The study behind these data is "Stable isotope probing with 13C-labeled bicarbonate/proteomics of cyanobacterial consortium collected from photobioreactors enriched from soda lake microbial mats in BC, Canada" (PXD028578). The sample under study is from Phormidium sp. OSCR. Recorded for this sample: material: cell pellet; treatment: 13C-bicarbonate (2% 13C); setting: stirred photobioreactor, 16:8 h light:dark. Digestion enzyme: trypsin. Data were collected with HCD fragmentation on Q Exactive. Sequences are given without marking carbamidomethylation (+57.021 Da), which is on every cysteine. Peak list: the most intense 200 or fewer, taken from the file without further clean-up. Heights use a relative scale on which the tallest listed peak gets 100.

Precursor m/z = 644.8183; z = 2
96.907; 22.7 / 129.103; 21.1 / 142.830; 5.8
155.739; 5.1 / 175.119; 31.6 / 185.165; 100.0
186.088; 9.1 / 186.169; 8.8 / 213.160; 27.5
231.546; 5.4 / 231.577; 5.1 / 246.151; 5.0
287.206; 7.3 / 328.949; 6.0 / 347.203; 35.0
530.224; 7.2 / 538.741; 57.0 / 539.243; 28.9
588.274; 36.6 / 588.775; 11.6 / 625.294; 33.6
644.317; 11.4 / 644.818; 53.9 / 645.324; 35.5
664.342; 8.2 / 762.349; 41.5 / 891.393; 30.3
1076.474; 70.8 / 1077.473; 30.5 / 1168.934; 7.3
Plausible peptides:
1. IVGQEHYDTAR (prob. 99%)
PTMs: none
Mass error: +1.0 ppm
Explained intensity: 87%
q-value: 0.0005
Neutral mass: 1287.622 Da
Peak labels: 175.119 (y1); 347.203 (y3); 625.294 (y5); 762.349 (y6); 891.393 (y7); 1076.474 (y9); 538.741 (y9^2); 588.274 (y10^2); 213.160 (b2); 664.342 (b6); 530.224 (y9-NH3^2); 185.165 (a2); 644.818 (precursor^2); 186.088 (internal GQ); 186.169 (a2 iso1); 539.243 (y9^2 iso1); 588.775 (y10^2 iso1); 645.324 (precursor^2 iso1); 1077.473 (y9 iso1)